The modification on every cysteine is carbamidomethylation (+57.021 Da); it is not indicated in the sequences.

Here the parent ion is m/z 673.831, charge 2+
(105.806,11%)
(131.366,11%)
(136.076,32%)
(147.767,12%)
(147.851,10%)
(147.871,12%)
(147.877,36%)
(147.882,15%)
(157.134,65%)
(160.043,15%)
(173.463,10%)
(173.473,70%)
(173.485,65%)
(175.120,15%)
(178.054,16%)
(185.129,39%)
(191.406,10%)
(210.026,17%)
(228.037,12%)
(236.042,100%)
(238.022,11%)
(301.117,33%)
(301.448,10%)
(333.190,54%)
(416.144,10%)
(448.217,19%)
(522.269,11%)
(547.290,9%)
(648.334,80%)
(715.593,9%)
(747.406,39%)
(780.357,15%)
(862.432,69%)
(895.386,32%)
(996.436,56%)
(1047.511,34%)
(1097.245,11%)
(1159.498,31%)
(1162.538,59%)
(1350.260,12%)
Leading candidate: ALDGQDVTVDGTR
Probability: 99%
Other contenders: -
Modified residues: none | Chemical formula: C54H91N17O23 | Calculated monoisotopic mass: 1345.6474 Da | Explained intensity: 45% | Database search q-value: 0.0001 | Precursor neutral mass: 1345.647 Da | Stretches of unproven order: A1-L2, G4-Q5, G11-T12
Matched peaks:
(105.806,11%) <unknown>
(131.366,11%) <unknown>
(136.076,32%) <unknown>
(147.767,12%) <unknown>
(147.851,10%) <unknown>
(147.871,12%) <unknown>
(147.877,36%) <unknown>
(147.882,15%) <unknown>
(157.134,65%) <a2>
(160.043,15%) <unknown>
(173.463,10%) <unknown>
(173.473,70%) <unknown>
(173.485,65%) <unknown>
(175.120,15%) <y1>
(178.054,16%) <unknown>
(185.129,39%) <b2>
(191.406,10%) <unknown>
(210.026,17%) <unknown>
(228.037,12%) <unknown>
(236.042,100%) <unknown>
(238.022,11%) <unknown>
(301.117,33%) <DGQ internal>
(301.448,10%) <unknown>
(333.190,54%) <y3>
(416.144,10%) <DGQD internal>
(448.217,19%) <y4>
(522.269,11%) <unknown>
(547.290,9%) <y5>
(648.334,80%) <y6>
(715.593,9%) <unknown>
(747.406,39%) <y7>
(780.357,15%) <unknown>
(862.432,69%) <y8>
(895.386,32%) <unknown>
(996.436,56%) <unknown>
(1047.511,34%) <y10>
(1097.245,11%) <unknown>
(1159.498,31%) <unknown>
(1162.538,59%) <y11>
(1350.260,12%) <unknown>
Probable second peptide in the scan: STYTDEEFEAR, 2+, precursor 674.29. Ions: y4 522.269, y6 780.357, y7 895.386, y8 996.436, y9 1159.498

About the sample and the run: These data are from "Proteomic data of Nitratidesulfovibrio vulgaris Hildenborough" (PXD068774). Material from Nitratidesulfovibrio vulgaris str. Hildenborough was analysed. Sample conditions: strain: Hildenborough DSM 644; material: whole cell pellet; treatment: no sulfamethoxazole; dose: 0 µM; medium: hydrogen, acetate, sulfate; time: day 31, late stationary phase; extract: tryptic digest of crude extract. Proteolytic enzyme: trypsin. Tandem mass spectra were obtained on Orbitrap Fusion by means of HCD fragmentation.